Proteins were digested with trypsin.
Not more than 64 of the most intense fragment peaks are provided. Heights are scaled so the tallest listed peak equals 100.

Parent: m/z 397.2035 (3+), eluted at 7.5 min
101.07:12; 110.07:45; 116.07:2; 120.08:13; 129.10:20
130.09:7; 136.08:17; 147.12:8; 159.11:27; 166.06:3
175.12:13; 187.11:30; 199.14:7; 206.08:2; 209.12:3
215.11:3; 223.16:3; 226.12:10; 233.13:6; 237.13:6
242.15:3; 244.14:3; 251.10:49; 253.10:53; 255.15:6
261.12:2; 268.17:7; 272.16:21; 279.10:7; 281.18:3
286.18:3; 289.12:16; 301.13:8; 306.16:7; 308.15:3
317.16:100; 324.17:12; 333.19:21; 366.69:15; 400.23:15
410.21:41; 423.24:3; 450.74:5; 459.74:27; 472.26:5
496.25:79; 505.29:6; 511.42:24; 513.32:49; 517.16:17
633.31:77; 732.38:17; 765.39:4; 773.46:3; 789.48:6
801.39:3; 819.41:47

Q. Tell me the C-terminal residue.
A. That is arginine (R).

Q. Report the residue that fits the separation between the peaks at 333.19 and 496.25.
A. Gap: 163.06 | Match: tyrosine (Y) | Residue mass: 163.06

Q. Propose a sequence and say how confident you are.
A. GDVVSVHYTGR (prob. 0.99)

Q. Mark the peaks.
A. 110.07 (imm(H)); 136.08 (imm(Y)); 175.12 (y1); 215.11 (y2-NH3); 237.13 (int VH); 268.17 (int VVS-H2O); 286.18 (int VVS); 301.13 (int HY); 306.16 (int SVH-H2O); 308.15 (y5-H2O++); 317.16 (y5++); 324.17 (int SVH); 333.19 (y3); 366.69 (y6++); 410.21 (y7++); 423.24 (int VSVH); 450.74 (y8-H2O++); 459.74 (y8++); 496.25 (y4); 633.31 (y5); 732.38 (y6); 819.41 (y7)

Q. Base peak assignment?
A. Ion: y5++. m/z: 317.16. Corresponds to the last 5 residues (HYTGR), charge 2+.

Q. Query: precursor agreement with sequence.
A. The mass error is -0.1 ppm, as the calculated m/z is 397.2035.

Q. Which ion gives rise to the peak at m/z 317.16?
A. Peak at m/z 317.16, assigned y5++: the last 5 residues (HYTGR), charge 2+.